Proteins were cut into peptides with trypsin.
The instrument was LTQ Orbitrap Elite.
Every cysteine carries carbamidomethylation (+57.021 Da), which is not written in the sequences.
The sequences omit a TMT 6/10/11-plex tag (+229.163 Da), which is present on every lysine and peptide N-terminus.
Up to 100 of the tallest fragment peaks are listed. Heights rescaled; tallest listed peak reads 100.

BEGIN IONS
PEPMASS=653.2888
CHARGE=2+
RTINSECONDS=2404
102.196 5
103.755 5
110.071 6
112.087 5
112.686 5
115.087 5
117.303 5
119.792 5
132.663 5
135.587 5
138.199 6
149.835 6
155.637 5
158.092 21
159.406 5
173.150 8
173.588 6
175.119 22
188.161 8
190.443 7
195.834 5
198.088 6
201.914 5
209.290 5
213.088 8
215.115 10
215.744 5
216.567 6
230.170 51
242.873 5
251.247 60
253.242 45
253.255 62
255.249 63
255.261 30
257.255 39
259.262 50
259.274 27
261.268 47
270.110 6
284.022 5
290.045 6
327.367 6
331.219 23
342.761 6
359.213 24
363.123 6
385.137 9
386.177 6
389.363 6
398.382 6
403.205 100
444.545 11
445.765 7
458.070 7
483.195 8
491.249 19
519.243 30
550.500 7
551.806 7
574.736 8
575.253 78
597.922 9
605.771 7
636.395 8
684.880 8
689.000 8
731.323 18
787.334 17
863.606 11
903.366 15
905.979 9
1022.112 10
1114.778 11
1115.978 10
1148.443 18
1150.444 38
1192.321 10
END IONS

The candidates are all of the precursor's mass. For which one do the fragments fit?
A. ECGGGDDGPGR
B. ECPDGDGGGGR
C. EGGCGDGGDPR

Final answer: B, ECPDGDGGGGR.

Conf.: 0.98
Interpreted peaks: 112.087 (imm. R-NH3); 158.092 (y1-NH3); 175.119 (y1); 215.115 (y2-NH3); 230.170 (intact tag); 270.110 (internal PDG); 331.219 (a1); 359.213 (b1); 385.137 (internal PDGD); 386.177 (y5-NH3); 403.205 (y5); 491.249 (a2); 519.243 (b2); 575.253 (y7); 731.323 (b4); 787.334 (y9); 903.366 (b6)